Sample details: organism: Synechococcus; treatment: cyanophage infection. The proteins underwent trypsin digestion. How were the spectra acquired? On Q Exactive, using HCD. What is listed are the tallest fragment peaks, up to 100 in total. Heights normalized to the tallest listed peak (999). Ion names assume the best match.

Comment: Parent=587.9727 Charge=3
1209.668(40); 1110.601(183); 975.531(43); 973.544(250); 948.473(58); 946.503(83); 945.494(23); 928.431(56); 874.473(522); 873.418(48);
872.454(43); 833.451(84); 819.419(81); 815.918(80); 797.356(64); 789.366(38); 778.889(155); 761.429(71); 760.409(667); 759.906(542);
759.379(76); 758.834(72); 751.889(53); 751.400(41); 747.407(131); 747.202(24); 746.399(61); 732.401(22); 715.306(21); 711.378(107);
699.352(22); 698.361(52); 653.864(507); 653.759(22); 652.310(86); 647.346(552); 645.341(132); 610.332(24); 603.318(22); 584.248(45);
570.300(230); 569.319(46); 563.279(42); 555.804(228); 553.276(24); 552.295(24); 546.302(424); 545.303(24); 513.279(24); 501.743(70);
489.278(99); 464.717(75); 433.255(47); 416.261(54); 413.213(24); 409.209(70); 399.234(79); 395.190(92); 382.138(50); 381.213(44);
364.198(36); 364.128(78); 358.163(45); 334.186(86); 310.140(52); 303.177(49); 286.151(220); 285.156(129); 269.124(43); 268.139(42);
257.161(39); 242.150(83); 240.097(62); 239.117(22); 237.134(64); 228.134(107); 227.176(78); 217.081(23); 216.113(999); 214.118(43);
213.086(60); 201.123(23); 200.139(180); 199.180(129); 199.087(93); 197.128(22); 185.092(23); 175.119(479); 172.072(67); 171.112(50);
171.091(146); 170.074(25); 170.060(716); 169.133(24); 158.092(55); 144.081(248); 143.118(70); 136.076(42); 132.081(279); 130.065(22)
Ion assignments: {"175.119": "y1 +R", "489.278": "y5", "546.302": "y6 +G", "647.346": "y7 +T", "874.473": "y9 +NI", "973.544": "y10 +V", "1110.601": "y11 +H", "555.804": "y11(2+)", "1209.668": "y12 +V", "653.864": "y13(2+) +P", "711.378": "y14(2+) +D", "759.906": "y15(2+) +P", "652.310": "b5", "789.366": "b6 +H", "395.190": "b6(2+)", "501.743": "b8(2+) +VN", "158.092": "y1-17", "216.113": "a1", "169.133": "internal-PV-28", "172.072": "internal-GGG", "185.092": "internal-PD-28", "197.128": "internal-PV", "200.139": "internal-NI-28", "201.123": "internal-VT", "213.086": "internal-PD", "214.118": "internal-VN", "228.134": "internal-NI", "237.134": "internal-VH", "310.140": "internal-PDP", "334.186": "internal-PVH", "409.209": "internal-PDPV", "433.255": "internal-PVHV", "760.409": "y15(2+)+i"}
Putative IDs:
1. (cam)-WPDPVHVNITGGGVTR - probable, 90%
PTMs: carbamidomethylation on the N-terminus
Chemical formula: C78H120N24O23
Backbone bonds with an ion: 12 of 15
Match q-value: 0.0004
Observed mass: 1760.896 Da